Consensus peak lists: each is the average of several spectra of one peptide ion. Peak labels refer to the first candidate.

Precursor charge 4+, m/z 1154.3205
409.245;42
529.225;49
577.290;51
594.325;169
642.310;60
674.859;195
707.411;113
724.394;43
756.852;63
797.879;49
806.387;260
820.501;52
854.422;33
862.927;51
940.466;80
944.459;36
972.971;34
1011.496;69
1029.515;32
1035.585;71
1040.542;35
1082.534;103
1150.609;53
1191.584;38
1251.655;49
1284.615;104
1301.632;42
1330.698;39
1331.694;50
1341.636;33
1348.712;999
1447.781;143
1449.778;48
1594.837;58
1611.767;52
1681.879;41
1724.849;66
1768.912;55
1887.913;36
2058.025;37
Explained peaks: {"y(3) +VYK": 409.245, "y(5) +GQ": 594.325, "y(6) +I": 707.411, "y(7) +I": 820.501, "y(9) +SQ": 1035.585, "y(10) +D": 1150.609, "y(11) +T": 1251.655, "y(12) +P": 1348.712, "y(12)²⁺": 674.859, "y(13) +V": 1447.781, "y(13)²⁺": 724.394, "y(14) +F": 1594.837, "y(15) +S": 1681.879, "y(16) +S": 1768.912, "b(9)": 940.466, "b(10) +A": 1011.496, "b(11) +A": 1082.534, "b(12)²⁺ +A": 577.290, "b(13) +M": 1284.615, "b(14) +G": 1341.636, "b(16)²⁺ +GN": 756.852, "b(17) +V": 1611.767, "b(17)²⁺": 806.387, "b(18) +I": 1724.849, "b(18)²⁺": 862.927, "b(19) +Y": 1887.913, "b(19)²⁺": 944.459, "b(20)²⁺ +G": 972.971, "b(21) +I": 2058.025, "b(21)²⁺": 1029.515, "y(12)-H2O": 1330.698, "y(12)-NH3": 1331.694, "b(17)-NH3²⁺": 797.879, "b(18)-NH3²⁺": 854.422, "PTDSQ internal": 529.225, "PTDSQI internal": 642.310}
Call: GAANDLRNQAAAMGGNVIYGISSPSQ(+0.98)GMLSSFVPTDSQIIGQVYK
How sure: firm, 99%
Matched intensity: 96%
Backbone bonds with an ion: 24 of 44
From protein: Uncharacterized protein YjeI (yjeI, P0AF70)
Residues: 70-114
Organism: Escherichia coli
Order not shown by the fragments: G1-Q9, G15-N16, S22-L29, S37-Q38, G41-Q42, V43-K45

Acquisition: Organism of origin: Escherichia coli. Fragment ions were generated by HCD.